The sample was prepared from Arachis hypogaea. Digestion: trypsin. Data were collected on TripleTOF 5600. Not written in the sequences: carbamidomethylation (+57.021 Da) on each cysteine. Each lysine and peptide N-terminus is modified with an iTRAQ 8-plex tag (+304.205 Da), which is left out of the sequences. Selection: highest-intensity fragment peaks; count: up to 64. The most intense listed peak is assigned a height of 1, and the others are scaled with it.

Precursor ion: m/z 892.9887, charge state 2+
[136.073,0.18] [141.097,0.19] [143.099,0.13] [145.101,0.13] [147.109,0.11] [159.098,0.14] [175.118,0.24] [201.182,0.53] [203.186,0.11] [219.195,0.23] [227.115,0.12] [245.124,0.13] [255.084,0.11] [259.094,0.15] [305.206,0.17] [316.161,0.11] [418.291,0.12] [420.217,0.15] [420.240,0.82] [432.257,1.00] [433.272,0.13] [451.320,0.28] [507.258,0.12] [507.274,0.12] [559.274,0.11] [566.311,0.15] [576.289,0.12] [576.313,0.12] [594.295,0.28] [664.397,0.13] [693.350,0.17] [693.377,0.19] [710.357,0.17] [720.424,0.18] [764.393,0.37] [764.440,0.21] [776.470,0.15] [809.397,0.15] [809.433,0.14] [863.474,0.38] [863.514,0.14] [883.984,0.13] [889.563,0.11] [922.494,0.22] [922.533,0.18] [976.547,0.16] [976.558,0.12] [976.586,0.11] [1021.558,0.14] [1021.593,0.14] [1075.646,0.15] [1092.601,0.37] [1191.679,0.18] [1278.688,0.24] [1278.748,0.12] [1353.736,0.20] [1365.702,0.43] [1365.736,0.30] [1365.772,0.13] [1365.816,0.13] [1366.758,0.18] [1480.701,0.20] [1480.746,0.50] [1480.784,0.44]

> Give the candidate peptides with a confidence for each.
{"DSSVAVIVYDVASR": "very high"}

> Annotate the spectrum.
- 175.118: y1
- 432.257: y4
- 710.357: y6
- 922.494: y8
- 1021.558: y9
- 1092.601: y10
- 1191.679: y11
- 1278.688: y12
- 1365.736: y13
- 420.240: b1
- 507.274: b2
- 594.295: b3
- 693.377: b4
- 863.474: b6
- 976.558: b7
- 1075.646: b8
- 1353.736: b10
- 245.124: y2-NH3
- 316.161: y3-NH3
- 576.289: b3-H2O
- 566.311: a3
- 883.984: parent-H2O 2+
- 136.073: imm(Y)

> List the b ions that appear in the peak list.
b1, b2, b3, b4, b6, b7, b8 and b10.

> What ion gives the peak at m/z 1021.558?
The peak at m/z 1021.558 belongs to y9, i.e. the last 9 residues (VIVYDVASR), charge 1+.